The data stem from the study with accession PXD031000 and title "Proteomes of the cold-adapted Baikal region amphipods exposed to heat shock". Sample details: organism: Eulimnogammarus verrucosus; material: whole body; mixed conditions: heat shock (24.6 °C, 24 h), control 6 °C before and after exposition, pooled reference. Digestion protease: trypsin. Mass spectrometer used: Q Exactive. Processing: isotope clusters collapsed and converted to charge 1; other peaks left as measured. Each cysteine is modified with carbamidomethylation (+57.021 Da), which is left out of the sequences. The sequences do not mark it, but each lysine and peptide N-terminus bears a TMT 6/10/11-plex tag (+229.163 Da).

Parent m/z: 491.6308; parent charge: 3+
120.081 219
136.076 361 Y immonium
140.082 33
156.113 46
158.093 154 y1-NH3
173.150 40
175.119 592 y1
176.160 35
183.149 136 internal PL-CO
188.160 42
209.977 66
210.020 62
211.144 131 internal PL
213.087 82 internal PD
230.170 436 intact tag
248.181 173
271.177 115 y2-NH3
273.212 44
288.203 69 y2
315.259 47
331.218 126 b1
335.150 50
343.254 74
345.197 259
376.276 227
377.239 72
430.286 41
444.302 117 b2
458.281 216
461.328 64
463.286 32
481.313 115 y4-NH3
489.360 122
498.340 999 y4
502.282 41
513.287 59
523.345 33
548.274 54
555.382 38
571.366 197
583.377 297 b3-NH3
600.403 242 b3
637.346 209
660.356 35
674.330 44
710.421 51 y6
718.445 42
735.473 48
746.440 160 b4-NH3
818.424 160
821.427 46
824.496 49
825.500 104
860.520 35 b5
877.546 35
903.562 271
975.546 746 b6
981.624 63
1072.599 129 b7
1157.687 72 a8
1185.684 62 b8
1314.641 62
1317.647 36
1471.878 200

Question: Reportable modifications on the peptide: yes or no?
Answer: No modification to report.

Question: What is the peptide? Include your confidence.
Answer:
  TIRYPDPLIR | 99%

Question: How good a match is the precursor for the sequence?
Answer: Computed m/z 491.6311, giving -0.6 ppm error.

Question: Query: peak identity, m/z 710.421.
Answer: The peak at m/z 710.421 is assigned to y6, which represents the last 6 residues (PDPLIR), charge 1+.

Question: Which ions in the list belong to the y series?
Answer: y1, y2, y4 and y6.

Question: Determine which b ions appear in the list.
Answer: b1, b2, b3, b5, b6, b7 and b8.